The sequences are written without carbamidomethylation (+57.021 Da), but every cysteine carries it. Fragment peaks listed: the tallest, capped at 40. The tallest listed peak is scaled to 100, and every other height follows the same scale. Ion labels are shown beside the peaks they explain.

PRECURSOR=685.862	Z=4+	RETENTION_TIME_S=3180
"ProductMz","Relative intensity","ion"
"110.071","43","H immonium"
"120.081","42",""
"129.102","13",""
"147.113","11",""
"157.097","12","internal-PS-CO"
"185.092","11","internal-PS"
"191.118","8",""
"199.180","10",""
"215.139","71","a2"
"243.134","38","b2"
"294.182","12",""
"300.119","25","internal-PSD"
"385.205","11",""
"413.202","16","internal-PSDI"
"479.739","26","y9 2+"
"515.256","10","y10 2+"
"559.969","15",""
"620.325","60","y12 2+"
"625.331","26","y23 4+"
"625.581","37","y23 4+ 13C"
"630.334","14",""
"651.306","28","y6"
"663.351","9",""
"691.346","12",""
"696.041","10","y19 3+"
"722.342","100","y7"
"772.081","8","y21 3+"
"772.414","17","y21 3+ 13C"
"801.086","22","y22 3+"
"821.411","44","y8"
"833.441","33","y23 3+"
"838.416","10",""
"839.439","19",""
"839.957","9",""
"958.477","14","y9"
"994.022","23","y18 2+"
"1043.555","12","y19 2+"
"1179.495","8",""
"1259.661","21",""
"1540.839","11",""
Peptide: LEPSDIVYLIRSDPLAHVASSSQSR
How sure: strong
Share of listed intensity explained: 74%
Neutral mass: 2739.419 Da
Residues the ladder does not order: L1-E2, D5-I6, Y8-D13, P14-L15, S20-R25

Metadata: Ion dissociation was performed by HCD. These are synthetic peptides, not a digest.